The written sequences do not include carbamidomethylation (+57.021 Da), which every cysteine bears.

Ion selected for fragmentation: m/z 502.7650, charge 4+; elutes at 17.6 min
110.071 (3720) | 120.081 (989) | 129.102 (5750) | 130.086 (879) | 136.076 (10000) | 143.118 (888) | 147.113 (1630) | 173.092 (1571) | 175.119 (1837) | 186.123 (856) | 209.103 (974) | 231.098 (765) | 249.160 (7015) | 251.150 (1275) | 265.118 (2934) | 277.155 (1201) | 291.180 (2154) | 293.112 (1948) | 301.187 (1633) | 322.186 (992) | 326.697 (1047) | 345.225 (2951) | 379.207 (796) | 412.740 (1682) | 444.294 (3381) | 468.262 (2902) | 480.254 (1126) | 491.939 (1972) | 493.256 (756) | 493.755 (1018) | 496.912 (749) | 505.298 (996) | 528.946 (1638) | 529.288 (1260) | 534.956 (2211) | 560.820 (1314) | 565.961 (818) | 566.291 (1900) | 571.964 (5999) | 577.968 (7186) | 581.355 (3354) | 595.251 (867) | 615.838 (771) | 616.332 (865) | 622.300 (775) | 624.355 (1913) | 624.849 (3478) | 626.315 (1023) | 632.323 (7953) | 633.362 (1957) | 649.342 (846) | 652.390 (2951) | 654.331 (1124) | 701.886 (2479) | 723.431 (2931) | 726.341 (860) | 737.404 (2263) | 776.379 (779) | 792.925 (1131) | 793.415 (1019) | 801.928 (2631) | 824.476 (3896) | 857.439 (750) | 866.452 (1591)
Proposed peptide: IYEEAHQQGKTAAHVGIR
Est. probability: 0.99
Chemical formula: C87H138N28O27 | Precursor error: +1.1 ppm | Intensity explained: 74% | Order taken from the database: G9-K10, G16-I17
Peak identities:
y1	175.119
y3	345.225
y4	444.294
y5	581.355
y5(2+)	291.180
y6	652.390
y6(2+)	326.697
y7	723.431
y8	824.476
y8(2+)	412.740
y10(2+)	505.298
y12(2+)	633.362
y13(2+)	701.886
y13(3+)	468.262
y14(2+)	737.404
y14(3+)	491.939
y15(2+)	801.928
y15(3+)	534.956
y16(2+)	866.452
y16(3+)	577.968
y17(3+)	632.323
b2	277.155
y11-NH3(2+)	560.820
y12-H2O(2+)	624.355
y12-NH3(2+)	624.849
y15-H2O(2+)	792.925
y15-NH3(2+)	793.415
y16-H2O(2+)	857.439
a2	249.160
int(TA)	173.092
int(GK)	186.123
int(AH)	209.103
int(YE-CO)	265.118
int(YE)	293.112
int(KTA)	301.187
int(AAHV)	379.207
imm(H)	110.071
imm(Y)	136.076

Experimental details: The sample: run type: standard. The fragments were produced by HCD. The sample consists of synthetic peptides.